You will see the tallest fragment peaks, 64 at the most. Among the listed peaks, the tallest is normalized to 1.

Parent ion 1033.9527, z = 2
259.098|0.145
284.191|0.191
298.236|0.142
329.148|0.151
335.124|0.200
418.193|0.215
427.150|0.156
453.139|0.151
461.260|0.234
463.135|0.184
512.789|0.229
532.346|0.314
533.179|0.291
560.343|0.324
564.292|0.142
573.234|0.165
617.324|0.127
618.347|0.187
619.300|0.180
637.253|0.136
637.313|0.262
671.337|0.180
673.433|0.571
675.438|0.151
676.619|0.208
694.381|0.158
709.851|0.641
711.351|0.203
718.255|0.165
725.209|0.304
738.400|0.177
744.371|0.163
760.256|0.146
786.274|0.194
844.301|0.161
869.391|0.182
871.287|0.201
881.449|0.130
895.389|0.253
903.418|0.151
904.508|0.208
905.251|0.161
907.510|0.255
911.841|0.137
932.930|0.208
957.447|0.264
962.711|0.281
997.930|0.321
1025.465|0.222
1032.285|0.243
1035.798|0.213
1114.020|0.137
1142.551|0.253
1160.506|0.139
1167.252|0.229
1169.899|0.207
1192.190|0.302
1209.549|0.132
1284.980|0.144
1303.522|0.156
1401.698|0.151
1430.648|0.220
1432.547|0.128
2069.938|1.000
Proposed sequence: VALLYLDNEEEEEEEGEG, tentative
Observed mass: 2065.891 Da
Assignments:
a5	532.346
b5	560.343
b6	673.433
y7-H2O	760.256
b10-H2O	1142.551

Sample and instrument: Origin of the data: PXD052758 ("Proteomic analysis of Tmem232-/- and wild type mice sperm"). The biological material was derived from Mus musculus. Sperm lysed in 8 M urea with protease inhibitors, sonicated, BCA-quantified, trypsin-digested, TMT-labelled; UPLC coupled to timsTOF Pro; MaxQuant search against UniProt mouse. Recorded for this sample: material: sperm from caudal epididymis; time: 8 weeks old; multiplexed genotypes: Tmem232 knockout and wild type. Digestion of the proteins employed trypsin. Which instrument? timsTOF Pro. Charge deconvolution was applied to those fragments whose charge was readable.